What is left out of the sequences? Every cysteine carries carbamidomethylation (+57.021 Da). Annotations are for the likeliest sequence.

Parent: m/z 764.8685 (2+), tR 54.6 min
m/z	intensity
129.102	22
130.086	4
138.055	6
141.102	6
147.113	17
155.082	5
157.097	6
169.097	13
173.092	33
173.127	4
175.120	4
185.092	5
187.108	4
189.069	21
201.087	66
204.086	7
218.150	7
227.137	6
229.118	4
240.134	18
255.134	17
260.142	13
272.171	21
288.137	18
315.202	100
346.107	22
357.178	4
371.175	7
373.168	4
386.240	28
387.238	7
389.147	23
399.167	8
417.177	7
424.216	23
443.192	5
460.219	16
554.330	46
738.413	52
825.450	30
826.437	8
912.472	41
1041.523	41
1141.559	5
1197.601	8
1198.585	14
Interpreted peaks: {"147.11": "y_1 +K", "218.15": "y_2 +A", "315.20": "y_3 +P", "386.24": "y_4 +A", "554.33": "y_6 +PA", "738.41": "y_8 +PS", "825.45": "y_9 +S", "912.47": "y_10 +S", "1041.52": "y_11 +E", "1197.60": "y_13 +GV", "201.09": "b_2 +AE", "389.15": "b_4 +MG", "129.10": "y_1-H2O", "130.09": "y_1-NH3", "173.09": "a_2", "141.10": "internal PA-CO", "157.10": "internal GV", "169.10": "internal PA", "185.09": "internal SP", "189.07": "internal MG", "229.12": "internal VE", "240.13": "internal PAA", "288.14": "internal MGV", "373.17": "internal GVES", "417.18": "internal EMGV", "424.22": "internal PSPAA"}
Likeliest peptide: AEMGVESSPSPAAPAK
Match probability: 0.99
Competing matches: none in contention
PTMs: none
Molecular formula: C64H105N17O24S
Calculated mass: 1527.7239 Da
Cleavages seen: 12 of 15
Protein: Heat shock factor binding protein (LOC100800401, C6TFS4)
Neutral mass: 1527.722 Da

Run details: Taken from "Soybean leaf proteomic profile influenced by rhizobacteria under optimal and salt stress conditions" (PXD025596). The biological material was derived from Glycine max. The protein sample was treated with trypsin for digestion. Analysis was carried out on Q Exactive HF.